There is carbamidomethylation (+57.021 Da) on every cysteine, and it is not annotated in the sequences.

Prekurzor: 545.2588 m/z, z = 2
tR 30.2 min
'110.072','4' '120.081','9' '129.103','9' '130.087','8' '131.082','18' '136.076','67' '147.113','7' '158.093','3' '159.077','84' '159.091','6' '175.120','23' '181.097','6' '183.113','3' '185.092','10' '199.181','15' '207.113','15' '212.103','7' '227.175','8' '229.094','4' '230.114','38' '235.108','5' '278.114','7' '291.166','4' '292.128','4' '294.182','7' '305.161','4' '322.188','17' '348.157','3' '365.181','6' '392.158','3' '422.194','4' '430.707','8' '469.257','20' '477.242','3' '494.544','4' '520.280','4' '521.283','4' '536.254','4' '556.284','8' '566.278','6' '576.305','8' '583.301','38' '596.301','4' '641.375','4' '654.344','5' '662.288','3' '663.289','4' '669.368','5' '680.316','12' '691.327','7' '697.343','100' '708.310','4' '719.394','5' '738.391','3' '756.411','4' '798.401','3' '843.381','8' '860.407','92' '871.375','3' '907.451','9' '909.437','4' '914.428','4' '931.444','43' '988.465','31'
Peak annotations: [(175.120, "y_1"), (322.188, "y_2"), (469.257, "y_3"), (583.301, "y_4"), (697.343, "y_5"), (860.407, "y_6"), (430.707, "y_6++"), (931.444, "y_7"), (988.465, "y_8"), (159.077, "b_2"), (230.114, "b_3"), (158.093, "y_1-NH3"), (305.161, "y_2-NH3"), (566.278, "y_4-NH3"), (680.316, "y_5-NH3"), (843.381, "y_6-NH3"), (422.194, "y_6-NH3++"), (212.103, "b_3-H2O"), (131.082, "a_2"), (536.254, "prec-H2O++"), (207.113, "int AY-CO"), (229.094, "int NN"), (235.108, "int AY"), (278.114, "int YN"), (292.128, "int GAY"), (392.158, "int YNN"), (120.081, "imm F"), (136.076, "imm Y")]
Sequence: TGAYNNFFR
Estimated probability: 99%
Mods: none
Elemental formula: C50H68N14O14
Calculated monoisotopic mass: 1088.5039 Da
Intensity explained: 77%
Species: Homo sapiens

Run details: Taxonomy: Homo sapiens. Precursor fragmentation: HCD.